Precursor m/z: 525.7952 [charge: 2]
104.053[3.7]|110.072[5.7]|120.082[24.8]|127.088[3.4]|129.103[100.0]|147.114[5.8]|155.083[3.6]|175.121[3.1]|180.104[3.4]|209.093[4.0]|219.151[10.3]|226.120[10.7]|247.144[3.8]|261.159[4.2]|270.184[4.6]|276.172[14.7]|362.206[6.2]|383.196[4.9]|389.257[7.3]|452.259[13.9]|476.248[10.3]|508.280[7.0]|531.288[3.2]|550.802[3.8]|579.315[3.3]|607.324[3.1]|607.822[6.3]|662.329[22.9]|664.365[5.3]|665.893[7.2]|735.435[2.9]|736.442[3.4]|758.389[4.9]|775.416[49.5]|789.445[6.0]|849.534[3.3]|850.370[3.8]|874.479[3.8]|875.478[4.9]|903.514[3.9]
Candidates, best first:
1. FKLWNTNK (prob. 0.99)
Modifications: none
Calculated monoisotopic mass: 1049.5658 Da
Mass error: +9.5 ppm
Explained intensity: 68%
Cleavages seen: 7 of 7
Organism: Acididesulfobacillus acetoxydans
Neutral mass: 1049.576 Da
Peak identities: y1-H2O at 129.103, y6 at 775.416, imm(F) at 120.082, y5 at 662.329, b2 at 276.172, y7^2+ at 452.259, y4 at 476.248, b3 at 389.257, y3 at 362.206, y1 at 147.114, y6-NH3 at 758.389, y2 at 261.159, y7 at 903.514

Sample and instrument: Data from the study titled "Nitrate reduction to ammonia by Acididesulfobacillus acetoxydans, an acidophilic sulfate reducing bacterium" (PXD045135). Sample origin: Acididesulfobacillus acetoxydans. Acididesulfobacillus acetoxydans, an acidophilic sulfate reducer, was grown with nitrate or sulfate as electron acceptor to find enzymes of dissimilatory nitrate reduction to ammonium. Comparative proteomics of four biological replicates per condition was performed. The peptides result from digestion with trypsin. These are HCD spectra acquired on Orbitrap Exploris 480.